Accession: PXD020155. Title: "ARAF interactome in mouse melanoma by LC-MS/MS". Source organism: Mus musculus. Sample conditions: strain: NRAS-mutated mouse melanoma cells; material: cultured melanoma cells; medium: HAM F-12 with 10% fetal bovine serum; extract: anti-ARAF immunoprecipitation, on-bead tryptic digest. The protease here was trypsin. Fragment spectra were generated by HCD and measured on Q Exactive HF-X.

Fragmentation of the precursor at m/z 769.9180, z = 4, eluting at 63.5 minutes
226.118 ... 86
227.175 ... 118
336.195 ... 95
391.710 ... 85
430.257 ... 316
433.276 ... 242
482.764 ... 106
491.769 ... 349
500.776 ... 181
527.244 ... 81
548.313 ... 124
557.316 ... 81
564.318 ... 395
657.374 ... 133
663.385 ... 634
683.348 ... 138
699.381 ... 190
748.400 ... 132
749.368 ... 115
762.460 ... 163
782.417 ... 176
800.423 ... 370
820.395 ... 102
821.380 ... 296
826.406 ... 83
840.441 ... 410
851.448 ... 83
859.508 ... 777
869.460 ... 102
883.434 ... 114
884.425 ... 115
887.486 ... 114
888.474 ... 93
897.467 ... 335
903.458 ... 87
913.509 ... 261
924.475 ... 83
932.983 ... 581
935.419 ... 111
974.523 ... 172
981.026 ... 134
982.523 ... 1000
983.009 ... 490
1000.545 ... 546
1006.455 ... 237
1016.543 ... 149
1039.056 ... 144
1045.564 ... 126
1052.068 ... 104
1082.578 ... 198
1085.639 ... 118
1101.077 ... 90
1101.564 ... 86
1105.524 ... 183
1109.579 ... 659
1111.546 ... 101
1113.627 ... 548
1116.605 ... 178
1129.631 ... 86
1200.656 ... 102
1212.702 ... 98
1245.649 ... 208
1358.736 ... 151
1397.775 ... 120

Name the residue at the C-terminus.
Lysine, symbol K.

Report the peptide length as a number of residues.
29 residues long.

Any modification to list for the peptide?
Modifications to report: none.

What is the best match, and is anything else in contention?
VTDRNITLSLVANPSHLEAADPVVMGKTK (secure)

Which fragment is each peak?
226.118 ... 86 [?]
227.175 ... 118 [?]
336.195 ... 95 [?]
391.710 ... 85 [b7-H2O++]
430.257 ... 316 [y8++]
433.276 ... 242 [y4]
482.764 ... 106 [?]
491.769 ... 349 [b9-H2O++]
500.776 ... 181 [b9++]
527.244 ... 81 [?]
548.313 ... 124 [b10-H2O++]
557.316 ... 81 [b10++]
564.318 ... 395 [y5]
657.374 ... 133 [?]
663.385 ... 634 [y6]
683.348 ... 138 [?]
699.381 ... 190 [b6]
748.400 ... 132 [y14++]
749.368 ... 115 [?]
762.460 ... 163 [y7]
782.417 ... 176 [b7-H2O]
800.423 ... 370 [b7]
820.395 ... 102 [?]
821.380 ... 296 [?]
826.406 ... 83 [?]
840.441 ... 410 [y16++]
851.448 ... 83 [b16-NH3++]
859.508 ... 777 [y8]
869.460 ... 102 [?]
883.434 ... 114 [?]
884.425 ... 115 [?]
887.486 ... 114 [?]
888.474 ... 93 [?]
897.467 ... 335 [y17++]
903.458 ... 87 [?]
913.509 ... 261 [b8]
924.475 ... 83 [y18-NH3++]
932.983 ... 581 [y18++]
935.419 ... 111 [?]
974.523 ... 172 [y9]
981.026 ... 134 [b18++]
982.523 ... 1000 [y19++]
983.009 ... 490 [?]
1000.545 ... 546 [b9]
1006.455 ... 237 [?]
1016.543 ... 149 [b19++]
1039.056 ... 144 [y20++]
1045.564 ... 126 [y10]
1052.068 ... 104 [b20++]
1082.578 ... 198 [y21++]
1085.639 ... 118 [?]
1101.077 ... 90 [?]
1101.564 ... 86 [?]
1105.524 ... 183 [?]
1109.579 ... 659 [b21++]
1111.546 ... 101 [?]
1113.627 ... 548 [b10]
1116.605 ... 178 [y11]
1129.631 ... 86 [?]
1200.656 ... 102 [?]
1212.702 ... 98 [b11]
1245.649 ... 208 [y12]
1358.736 ... 151 [y13]
1397.775 ... 120 [b13]

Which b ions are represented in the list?
b6, b7, b8, b9, b10, b11, b13, b18, b19, b20 and b21.

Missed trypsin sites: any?
2 (after R4 and K27).

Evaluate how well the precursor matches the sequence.
The m/z calculates to 769.9169, so the error is +1.4 ppm.

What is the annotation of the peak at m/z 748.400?
At m/z 748.400: y14++, corresponding to the last 14 residues (HLEAADPVVMGKTK), charge 2+.